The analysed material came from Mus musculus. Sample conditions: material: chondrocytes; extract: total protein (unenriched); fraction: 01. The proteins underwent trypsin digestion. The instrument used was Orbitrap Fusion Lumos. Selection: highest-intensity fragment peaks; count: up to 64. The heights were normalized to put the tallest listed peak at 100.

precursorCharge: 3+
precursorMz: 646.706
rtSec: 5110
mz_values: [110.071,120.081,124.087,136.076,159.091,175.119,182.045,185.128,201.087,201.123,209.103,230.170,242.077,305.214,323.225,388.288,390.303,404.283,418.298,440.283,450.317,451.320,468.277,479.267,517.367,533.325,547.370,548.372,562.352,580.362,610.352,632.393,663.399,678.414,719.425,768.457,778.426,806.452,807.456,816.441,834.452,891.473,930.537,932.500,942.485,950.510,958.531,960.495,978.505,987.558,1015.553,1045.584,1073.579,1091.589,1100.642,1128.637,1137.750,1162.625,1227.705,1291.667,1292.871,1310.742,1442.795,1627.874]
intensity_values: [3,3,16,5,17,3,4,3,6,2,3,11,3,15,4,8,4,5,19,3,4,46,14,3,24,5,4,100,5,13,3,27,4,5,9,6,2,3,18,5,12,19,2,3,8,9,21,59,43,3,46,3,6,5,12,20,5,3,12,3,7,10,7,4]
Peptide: [TMTpro]-LVDSDGSLAEVPK[TMTpro], confident
Mods: a TMTpro tag on the N-terminus and a TMTpro tag on K13
Explained intensity: 56%
Bond coverage: 12 of 12
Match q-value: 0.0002
Protein: Metalloreductase STEAP3 (Steap3, Q8CI59)
Protein positions: 14-26
Stretches of unproven order: none
Ions assigned:
185.128	LA internal
201.087	AE internal
201.123	SL internal
305.214	whole tag
390.303	a1
418.298	b1
451.320	y1
517.367	b2
548.372	y2
610.352	y9(2+)
632.393	b3
719.425	b4
806.452	a5
816.441	b5-H2O
834.452	b5
891.473	b6
950.510	a7
960.495	b7-H2O
978.505	b7
1073.579	b8-H2O
1091.589	b8
1162.625	b9
1291.667	b10